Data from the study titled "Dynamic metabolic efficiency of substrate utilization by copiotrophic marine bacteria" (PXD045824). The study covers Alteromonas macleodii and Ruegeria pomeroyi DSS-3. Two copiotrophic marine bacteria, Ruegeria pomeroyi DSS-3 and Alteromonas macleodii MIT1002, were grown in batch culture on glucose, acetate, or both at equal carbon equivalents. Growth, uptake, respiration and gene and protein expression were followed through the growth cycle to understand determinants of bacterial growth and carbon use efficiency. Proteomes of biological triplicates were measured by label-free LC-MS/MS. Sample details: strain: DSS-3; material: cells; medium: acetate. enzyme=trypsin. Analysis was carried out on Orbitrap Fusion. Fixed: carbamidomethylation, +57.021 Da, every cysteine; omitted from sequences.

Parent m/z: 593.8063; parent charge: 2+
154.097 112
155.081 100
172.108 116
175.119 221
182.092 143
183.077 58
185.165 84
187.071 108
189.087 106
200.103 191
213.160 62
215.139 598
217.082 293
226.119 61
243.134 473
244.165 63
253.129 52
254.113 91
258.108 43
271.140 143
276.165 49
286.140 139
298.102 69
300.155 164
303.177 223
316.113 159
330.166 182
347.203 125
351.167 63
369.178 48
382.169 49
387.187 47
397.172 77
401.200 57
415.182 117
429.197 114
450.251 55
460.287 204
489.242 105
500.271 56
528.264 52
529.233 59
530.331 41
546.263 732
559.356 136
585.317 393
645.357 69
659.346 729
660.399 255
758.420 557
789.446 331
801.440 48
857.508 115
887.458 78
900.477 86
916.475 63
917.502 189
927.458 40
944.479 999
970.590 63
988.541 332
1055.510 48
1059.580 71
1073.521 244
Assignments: 175.119 = y1; 185.165 = int(VI-CO); 187.071 = int(EG); 213.160 = int(VI); 215.139 = a2; 243.134 = b2; 258.108 = int(EQ); 286.140 = int(GEV); 298.102 = int(EGE-H2O); 300.155 = b3; 303.177 = y2; 316.113 = int(EGE); 401.200 = a4; 415.182 = int(EGEV); 429.197 = b4; 489.242 = y4; 500.271 = a5; 528.264 = b5; 529.233 = y5-NH3; 546.263 = y5; 659.346 = y6; 758.420 = y7; 887.458 = y8; 927.458 = y9-NH3; 944.479 = y9; 1055.510 = y10-H2O; 1073.521 = y10
Putative IDs: {"IEGEVIGGEQR": "99%"}
PTMs: none
Elemental formula: C49H83N15O19
Intensity explained: 58%
Bonds covered: 9 of 10
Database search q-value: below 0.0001
Taxon: Ruegeria pomeroyi
Neutral mass: 1185.598 Da
Residues the ladder does not order: G8-E9
Probable second peptide in the scan: QAAQETVLATR, charge 2, m/z 594.32; its peaks: 200.103 = b2; 271.140 = b3; 276.165 = y2; 347.203 = y3; 460.287 = y4; 559.356 = y5; 660.399 = y6; 789.446 = y7; 917.502 = y8; 988.541 = y9; 1059.580 = y10